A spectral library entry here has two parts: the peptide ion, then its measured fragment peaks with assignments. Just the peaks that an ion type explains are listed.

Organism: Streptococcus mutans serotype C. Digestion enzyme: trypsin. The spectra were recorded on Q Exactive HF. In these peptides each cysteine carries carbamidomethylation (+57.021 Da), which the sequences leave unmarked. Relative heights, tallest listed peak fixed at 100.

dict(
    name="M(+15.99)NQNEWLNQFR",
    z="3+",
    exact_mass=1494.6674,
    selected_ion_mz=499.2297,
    mass=np.array([159.091, 175.119, 450.246, 564.290, 633.233, 677.371]),
    int=np.array([82, 18, 12, 100, 16, 47]),
    annotation=["immonium W", "y1", "y3", "y4", "b5", "y5"]
)
Match probability: 99%

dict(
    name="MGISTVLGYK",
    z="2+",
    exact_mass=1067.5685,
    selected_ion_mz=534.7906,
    mass=np.array([74.060, 84.081, 86.097, 104.053, 129.102, 130.086, 136.076, 143.118, 147.113, 161.073, 171.112, 173.128, 189.069, 201.123, 310.174, 367.198, 480.282, 579.347, 680.398, 767.428, 880.513, 937.533]),
    int=np.array([7, 24, 100, 42, 25, 10, 25, 7, 11, 3, 2, 3, 14, 4, 4, 13, 14, 2, 7, 35, 3, 19]),
    annotation=["immonium T", "immonium K-NH3", "immonium L/I", "immonium M", "y1-H2O", "y1-NH3", "immonium Y", "int(GI-CO)", "y1", "a2", "int(GI)", "int(IS-CO)", "b2", "int(IS)", "y2", "y3", "y4", "y5", "y6", "y7", "y8", "y9"]
)
Match probability: 99%